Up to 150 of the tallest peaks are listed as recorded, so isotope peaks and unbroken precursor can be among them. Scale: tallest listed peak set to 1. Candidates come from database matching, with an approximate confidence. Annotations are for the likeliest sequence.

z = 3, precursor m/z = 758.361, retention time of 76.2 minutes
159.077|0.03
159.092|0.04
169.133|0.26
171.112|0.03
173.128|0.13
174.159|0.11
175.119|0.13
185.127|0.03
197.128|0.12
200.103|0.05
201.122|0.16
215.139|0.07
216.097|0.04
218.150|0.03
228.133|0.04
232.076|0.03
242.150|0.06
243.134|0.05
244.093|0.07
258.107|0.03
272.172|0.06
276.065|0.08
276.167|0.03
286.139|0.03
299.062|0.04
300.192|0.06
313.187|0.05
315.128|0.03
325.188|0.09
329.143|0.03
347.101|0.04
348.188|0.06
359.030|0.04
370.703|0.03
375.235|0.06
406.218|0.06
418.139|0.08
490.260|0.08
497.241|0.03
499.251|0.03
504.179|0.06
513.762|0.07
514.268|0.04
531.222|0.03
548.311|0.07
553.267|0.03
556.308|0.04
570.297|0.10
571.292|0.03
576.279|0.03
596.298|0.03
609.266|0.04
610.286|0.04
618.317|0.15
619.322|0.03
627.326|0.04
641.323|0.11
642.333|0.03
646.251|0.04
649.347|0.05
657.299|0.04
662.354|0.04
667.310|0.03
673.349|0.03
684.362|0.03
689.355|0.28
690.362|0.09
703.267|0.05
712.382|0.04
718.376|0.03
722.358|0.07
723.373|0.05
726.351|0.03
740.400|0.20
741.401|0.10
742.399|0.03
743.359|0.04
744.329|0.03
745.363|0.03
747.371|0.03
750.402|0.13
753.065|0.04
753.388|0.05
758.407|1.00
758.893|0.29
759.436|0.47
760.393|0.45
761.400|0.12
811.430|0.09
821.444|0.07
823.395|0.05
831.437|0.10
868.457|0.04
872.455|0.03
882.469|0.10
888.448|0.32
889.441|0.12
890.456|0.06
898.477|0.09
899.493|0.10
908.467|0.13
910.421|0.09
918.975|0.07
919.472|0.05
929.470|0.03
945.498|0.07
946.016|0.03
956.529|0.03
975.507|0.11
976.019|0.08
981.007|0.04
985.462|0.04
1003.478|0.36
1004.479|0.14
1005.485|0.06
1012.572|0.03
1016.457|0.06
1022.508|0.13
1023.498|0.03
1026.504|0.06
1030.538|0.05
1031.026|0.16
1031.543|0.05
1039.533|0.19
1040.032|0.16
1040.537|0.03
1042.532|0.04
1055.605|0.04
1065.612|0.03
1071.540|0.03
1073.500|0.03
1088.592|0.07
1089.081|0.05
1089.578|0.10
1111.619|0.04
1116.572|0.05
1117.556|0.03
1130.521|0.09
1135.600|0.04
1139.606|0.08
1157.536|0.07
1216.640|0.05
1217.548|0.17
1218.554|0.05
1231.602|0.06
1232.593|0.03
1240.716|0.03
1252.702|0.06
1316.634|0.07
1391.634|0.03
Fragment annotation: y1 +R at 175.12; y3 +TV at 375.24; y4 +D at 490.26; y5 +Q at 618.32; y6 +A at 689.36; y7 +A at 760.39; y8 +A at 831.44; y9 +G at 888.45; y10 +D at 1003.48; y11 +L at 1116.57; y12 +D at 1231.60; y13 +C[+57.0215] at 1391.63; b2 +LA at 185.13; b3 +Q at 313.19; b5 +EG at 499.25; b6 +A at 570.30; b7 +A at 641.32; b8 +V at 740.40; b9 +A at 811.43; b10 +A at 882.47; b12 +C[+57.0215]D at 1157.54; y7-NH3 at 743.36; y10-H2O at 985.46; b6-NH3 at 553.27; b8-NH3 at 723.37; internal-GAA at 200.10; internal-AAV at 242.15; internal-DGA at 244.09; internal-EGA at 258.11; internal-LDG at 286.14; internal-QEG at 315.13; internal-AQE at 329.14; internal-AC[+57.0215]D at 347.10; internal-AAC[+57.0215]D at 418.14; internal-C[+57.0215]DLD at 504.18; y5 iso1 at 619.32; y6 iso1 at 690.36; b8 iso1 at 741.40; b8 iso2 at 742.40; y7 iso1 at 761.40; y10 iso1 at 1004.48; y10 iso2 at 1005.49
Best match: LAQEGAAVAAC[+57.0215]DLDGAAAQDTVR
Chance of being right: 99%
Other possibilities: none close
Mods: carbamidomethylation on C11; Formula: C92H153N29O36S; Explained intensity: 33%; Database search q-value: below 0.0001; Measured neutral mass: 2272.061 Da

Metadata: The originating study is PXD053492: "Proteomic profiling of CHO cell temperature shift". The specimen is from Cricetulus griseus. Conditions of this sample: strain: CHO-K1 (monoclonal antibody producing); material: cells; medium: SFM-II; treatment: temperature shift to 31 °C. Peptides were generated by digestion with trypsin. MS instrument: Orbitrap Eclipse | fragmentation: HCD.